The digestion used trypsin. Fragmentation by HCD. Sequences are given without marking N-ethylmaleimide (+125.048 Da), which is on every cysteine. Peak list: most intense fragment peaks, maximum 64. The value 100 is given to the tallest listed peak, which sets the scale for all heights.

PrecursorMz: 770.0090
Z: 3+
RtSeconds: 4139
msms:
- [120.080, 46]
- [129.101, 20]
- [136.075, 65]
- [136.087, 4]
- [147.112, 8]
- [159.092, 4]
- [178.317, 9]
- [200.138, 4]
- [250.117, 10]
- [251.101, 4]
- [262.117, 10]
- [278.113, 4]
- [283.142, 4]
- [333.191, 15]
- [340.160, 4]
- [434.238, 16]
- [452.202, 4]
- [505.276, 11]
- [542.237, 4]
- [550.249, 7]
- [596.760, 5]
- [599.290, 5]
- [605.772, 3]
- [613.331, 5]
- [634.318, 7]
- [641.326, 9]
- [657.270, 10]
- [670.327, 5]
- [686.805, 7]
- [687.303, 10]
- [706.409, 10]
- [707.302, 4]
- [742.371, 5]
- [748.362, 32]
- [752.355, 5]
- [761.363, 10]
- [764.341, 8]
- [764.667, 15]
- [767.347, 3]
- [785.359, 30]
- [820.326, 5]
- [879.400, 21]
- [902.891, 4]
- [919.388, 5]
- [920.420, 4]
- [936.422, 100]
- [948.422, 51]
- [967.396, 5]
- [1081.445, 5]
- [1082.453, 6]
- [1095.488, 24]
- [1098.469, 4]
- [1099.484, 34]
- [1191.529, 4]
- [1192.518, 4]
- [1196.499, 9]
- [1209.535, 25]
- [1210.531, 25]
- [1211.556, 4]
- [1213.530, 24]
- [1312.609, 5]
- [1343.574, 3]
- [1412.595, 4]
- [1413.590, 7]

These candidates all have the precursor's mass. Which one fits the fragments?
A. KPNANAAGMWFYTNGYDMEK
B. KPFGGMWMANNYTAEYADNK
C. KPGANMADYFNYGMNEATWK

C. Matched b and y ions by option: 2 for A, 4 for B and 18 for C.

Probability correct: 0.99
Assigned peaks:
- 147.11: y1
- 333.19: y2
- 434.24: y3
- 505.28: y4
- 634.32: y5
- 748.36: y6
- 879.40: y7
- 936.42: y8
- 1099.48: y9
- 550.25: y9(2+)
- 1213.53: y10
- 599.29: b6
- 670.33: b7
- 785.36: b8
- 948.42: b9
- 1095.49: b10
- 1209.54: b11
- 686.81: b12(2+)
- 129.10: y1-H2O
- 919.39: y8-NH3
- 1082.45: y9-NH3
- 1196.50: y10-NH3
- 1343.57: y11-NH3
- 767.35: b8-H2O
- 1191.53: b11-H2O
- 596.76: b11-NH3(2+)
- 1412.60: b13-NH3
- 250.12: internal NY-CO
- 262.12: internal FN
- 278.11: internal NY
- 340.16: internal PGAN
- 542.24: internal PGANMA
- 120.08: imm. F
- 136.08: imm. Y
- 159.09: imm. W
- 687.30: b12(2+) 13C
- 1210.53: b11 13C
- 1413.59: b13-NH3 13C